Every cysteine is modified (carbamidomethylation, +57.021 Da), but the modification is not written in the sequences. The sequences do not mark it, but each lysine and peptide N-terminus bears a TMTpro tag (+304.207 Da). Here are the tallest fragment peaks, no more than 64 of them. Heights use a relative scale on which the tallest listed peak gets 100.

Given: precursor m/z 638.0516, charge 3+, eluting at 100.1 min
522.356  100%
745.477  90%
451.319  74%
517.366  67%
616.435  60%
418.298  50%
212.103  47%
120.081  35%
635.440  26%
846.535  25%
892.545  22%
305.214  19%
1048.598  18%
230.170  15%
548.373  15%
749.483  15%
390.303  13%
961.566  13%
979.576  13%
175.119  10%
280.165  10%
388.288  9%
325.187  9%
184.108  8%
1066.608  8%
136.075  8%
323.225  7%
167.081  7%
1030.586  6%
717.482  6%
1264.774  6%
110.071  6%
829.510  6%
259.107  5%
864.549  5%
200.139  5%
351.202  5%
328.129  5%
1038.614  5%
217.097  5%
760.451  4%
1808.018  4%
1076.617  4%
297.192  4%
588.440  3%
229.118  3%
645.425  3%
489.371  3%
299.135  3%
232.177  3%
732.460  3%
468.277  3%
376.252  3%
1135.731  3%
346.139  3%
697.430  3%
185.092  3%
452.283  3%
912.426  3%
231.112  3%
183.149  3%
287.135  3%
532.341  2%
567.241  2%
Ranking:
  IVVEFSSPNIAK	secure
Modified residues: only the fixed ones
Formula: C76[13C]14H148N16[15N]4O24
Monoisotopic mass: 1911.1326 Da
Error: +0.2 ppm
Intensity explained: 82%
Cleavages seen: 11 of 11
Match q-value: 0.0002
Protein: Probable arginine--tRNA ligase, mitochondrial (Rars2, Q3U186)
Residues: 127-138
Labelled peaks:
y1	451.319
y2	522.356
y3	635.440
y4	749.483
y5	846.535
b1	418.298
b2	517.366
b3	616.435
b4	745.477
b5	892.545
b6	979.576
b7	1066.608
y4-NH3	732.460
y5-NH3	829.510
b6-H2O	961.566
b7-H2O	1048.598
a1	390.303
a2	489.371
a3	588.440
a4	717.482
a5	864.549
a7	1038.614
internal SP-H2O	167.081
internal PN-CO	184.108
internal SP	185.092
internal PN	212.103
internal VE	229.118
internal SPN	299.135
internal PNI	325.187
imm(F)	120.081
whole tag	305.214

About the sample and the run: Sample origin: Mus musculus. Conditions of this sample: material: chondrocytes; extract: total protein (unenriched); fraction: 03. Enzyme used for proteolysis: trypsin. Spectra from Orbitrap Fusion Lumos.